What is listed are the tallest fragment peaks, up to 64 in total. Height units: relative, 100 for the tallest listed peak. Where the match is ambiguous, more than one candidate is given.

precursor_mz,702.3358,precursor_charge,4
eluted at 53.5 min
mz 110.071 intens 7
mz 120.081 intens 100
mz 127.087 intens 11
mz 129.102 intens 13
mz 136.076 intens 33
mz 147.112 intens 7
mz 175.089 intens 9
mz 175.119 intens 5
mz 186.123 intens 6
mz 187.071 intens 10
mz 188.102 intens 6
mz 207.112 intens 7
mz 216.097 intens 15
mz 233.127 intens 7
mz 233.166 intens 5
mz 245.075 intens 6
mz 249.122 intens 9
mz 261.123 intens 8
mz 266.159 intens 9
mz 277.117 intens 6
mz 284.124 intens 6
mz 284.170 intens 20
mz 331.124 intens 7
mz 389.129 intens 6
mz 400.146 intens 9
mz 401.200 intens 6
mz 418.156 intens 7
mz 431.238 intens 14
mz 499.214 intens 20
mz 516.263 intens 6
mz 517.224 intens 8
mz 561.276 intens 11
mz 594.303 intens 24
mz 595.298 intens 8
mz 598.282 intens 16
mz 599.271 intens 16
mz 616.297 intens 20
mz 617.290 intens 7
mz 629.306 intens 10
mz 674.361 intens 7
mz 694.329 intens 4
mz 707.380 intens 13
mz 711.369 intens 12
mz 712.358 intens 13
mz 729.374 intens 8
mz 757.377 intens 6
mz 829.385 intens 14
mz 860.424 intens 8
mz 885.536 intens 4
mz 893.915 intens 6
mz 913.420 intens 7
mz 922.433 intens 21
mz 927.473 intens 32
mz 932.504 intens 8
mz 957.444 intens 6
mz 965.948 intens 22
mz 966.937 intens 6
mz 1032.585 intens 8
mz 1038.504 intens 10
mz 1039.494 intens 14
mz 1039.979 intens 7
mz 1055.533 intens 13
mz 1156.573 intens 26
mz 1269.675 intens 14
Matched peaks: immonium H 110.07, immonium F 120.08, y_1-H2O 129.10, immonium Y 136.08, y_1 147.11, int. GE 187.07, a_2 188.10, b_2 216.10, int. DE 245.08, y_2-H2O 266.16, y_2 284.17, b_3 331.12, int. EGSD 389.13, b_4-H2O 400.15, int. DSVV 401.20, b_4 418.16, y_3 431.24, b_5-H2O 499.21, b_5 517.22, int. IYFH 561.28, y_4 594.30, b_6-H2O 598.28, b_6-NH3 599.27, b_6 616.30, y_5 707.38, b_7-H2O 711.37, b_7-NH3 712.36, b_7 729.37, y_12 2+ 757.38, y_14 2+ 829.39, y_15 2+ 893.92, y_16-H2O 2+ 913.42, y_16 2+ 922.43, y_7 927.47, y_17-NH3 2+ 957.44, y_17 2+ 965.95, y_8-NH3 1038.50, y_8 1055.53, y_9 1156.57, y_10 1269.68
First choice: NTDSVVIFSGEGSDELTQGYIYFHK 0.99
Molecular formula: C126H184N30O43
Theoretical neutral mass: 2805.3134 Da
Explained intensity: 78%
Bond coverage: 20 of 24
Species: Homo sapiens
Observed mass: 2805.314 Da
Order not shown by the fragments: N1-T2, G12-S13, D14-E15, G19-Y20

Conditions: In terms of species, the sample is from Homo sapiens. Proteins were digested with trypsin. Fragmentation was carried out by HCD.